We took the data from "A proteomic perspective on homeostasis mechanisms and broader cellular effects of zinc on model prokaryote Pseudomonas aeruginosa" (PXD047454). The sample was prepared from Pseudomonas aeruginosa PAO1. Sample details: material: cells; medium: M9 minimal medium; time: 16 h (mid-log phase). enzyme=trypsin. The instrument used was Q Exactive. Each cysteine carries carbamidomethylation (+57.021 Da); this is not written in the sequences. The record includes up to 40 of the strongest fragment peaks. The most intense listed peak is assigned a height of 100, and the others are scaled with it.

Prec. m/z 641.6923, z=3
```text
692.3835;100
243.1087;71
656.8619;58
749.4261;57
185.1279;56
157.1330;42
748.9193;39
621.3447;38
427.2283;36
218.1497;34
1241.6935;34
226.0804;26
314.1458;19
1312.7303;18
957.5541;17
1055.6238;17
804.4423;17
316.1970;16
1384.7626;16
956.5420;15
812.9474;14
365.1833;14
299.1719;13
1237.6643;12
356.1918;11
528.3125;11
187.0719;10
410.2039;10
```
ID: LANQIAAGEVVERPASVAK
Confidence: confident
PTMs: none; Formula: C83H143N25O27; Calculated monoisotopic mass: 1922.0585 Da; Precursor error: -1.8 ppm; Explained intensity: 88%; Protein: DNA mismatch repair protein MutL (mutL, Q9HUL8); Position in protein: 14-32; Taxon: Pseudomonas aeruginosa; Neutral mass: 1922.055 Da
Peak identities:
692.3835  y14^2+
243.1087  internal NQ
656.8619  y13^2+
749.4261  y15^2+ iso1
185.1279  b2
157.1330  a2
748.9193  y15^2+
621.3447  y12^2+
427.2283  b4
218.1497  y2
1241.6935  y12
314.1458  internal ANQ
1312.7303  y13
1055.6238  y10
804.4423  y16-NH3^2+
956.5420  y9
812.9474  y16^2+
299.1719  b3
356.1918  internal NQI
528.3125  y10^2+
187.0719  internal GE
410.2039  b4-NH3